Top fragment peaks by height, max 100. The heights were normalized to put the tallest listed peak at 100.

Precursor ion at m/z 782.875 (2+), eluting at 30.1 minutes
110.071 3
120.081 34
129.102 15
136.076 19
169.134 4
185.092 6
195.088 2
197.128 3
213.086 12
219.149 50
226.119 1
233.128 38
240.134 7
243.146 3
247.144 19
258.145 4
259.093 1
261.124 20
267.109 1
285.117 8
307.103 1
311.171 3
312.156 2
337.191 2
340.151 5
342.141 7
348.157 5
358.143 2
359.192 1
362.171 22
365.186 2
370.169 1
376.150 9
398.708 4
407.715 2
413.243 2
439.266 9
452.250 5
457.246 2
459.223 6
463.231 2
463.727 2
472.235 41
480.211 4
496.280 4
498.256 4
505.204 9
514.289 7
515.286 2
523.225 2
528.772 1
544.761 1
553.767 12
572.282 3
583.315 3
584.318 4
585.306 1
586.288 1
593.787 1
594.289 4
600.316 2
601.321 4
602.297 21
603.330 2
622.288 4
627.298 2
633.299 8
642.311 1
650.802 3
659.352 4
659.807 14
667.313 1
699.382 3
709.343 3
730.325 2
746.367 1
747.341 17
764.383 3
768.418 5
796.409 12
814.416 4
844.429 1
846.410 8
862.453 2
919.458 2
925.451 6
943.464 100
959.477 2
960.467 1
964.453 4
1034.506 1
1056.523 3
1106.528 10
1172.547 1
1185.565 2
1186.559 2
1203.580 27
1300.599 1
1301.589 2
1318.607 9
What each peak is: 285.117 (y2), 342.141 (y3), 505.204 (y4), 633.299 (y5), 747.341 (y6), 846.410 (y7), 943.464 (y8), 472.235 (y8^2), 1106.528 (y9), 553.767 (y9^2), 1203.580 (y10), 602.297 (y10^2), 1318.607 (y11), 659.807 (y11^2), 247.144 (b2), 362.171 (b3), 459.223 (b4), 622.288 (b5), 709.343 (b12^2), 267.109 (y2-H2O), 925.451 (y8-H2O), 463.231 (y8-H2O^2), 463.727 (y8-NH3^2), 544.761 (y9-H2O^2), 1185.565 (y10-H2O), 1186.559 (y10-NH3), 1300.599 (y11-H2O), 1301.589 (y11-NH3), 650.802 (y11-H2O^2), 219.149 (a2), 594.289 (a5), 169.134 (internal-PV-CO), 185.092 (internal-DP-CO), 195.088 (internal-GH), 197.128 (internal-PV), 213.086 (internal-DP), 233.128 (internal-PY-CO), 243.146 (internal-NK), 261.124 (internal-PY), 311.171 (internal-PVN), 312.156 (internal-VDP), 376.150 (internal-DPY), 439.266 (internal-PVNK), 457.246 (internal-PYPV), 659.352 (internal-PVNKYG), 699.382 (internal-PYPVNK), 110.071 (H immonium), 120.081 (F immonium), 136.076 (Y immonium)
Suggested sequence: FVDPYPVNKYGHE
ID confidence: 99%
PTMs: none | Explained intensity: 79% | Precursor neutral mass: 1563.735 Da

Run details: Conditions of this sample: run type: standard. Fragmentation used: HCD. No biological sample was used; the peptides were synthesised.